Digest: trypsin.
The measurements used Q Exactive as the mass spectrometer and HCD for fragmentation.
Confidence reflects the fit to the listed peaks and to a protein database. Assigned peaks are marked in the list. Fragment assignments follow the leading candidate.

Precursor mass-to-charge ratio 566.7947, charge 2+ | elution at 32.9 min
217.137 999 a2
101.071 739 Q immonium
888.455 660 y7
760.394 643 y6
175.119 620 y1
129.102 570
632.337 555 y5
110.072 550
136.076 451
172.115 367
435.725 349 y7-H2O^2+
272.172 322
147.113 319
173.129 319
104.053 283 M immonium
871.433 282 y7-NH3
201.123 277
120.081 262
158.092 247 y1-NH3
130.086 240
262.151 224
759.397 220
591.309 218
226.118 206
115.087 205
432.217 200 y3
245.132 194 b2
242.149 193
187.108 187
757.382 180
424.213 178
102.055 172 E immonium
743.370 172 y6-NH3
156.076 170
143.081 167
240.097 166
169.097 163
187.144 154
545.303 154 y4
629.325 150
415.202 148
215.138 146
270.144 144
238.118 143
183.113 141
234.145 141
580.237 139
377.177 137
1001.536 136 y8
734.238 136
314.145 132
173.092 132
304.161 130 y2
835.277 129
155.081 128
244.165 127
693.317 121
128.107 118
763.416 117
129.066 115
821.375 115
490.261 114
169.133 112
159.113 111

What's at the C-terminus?
R (arginine).

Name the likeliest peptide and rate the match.
MLQQSLQER
Reliability: secure, 99%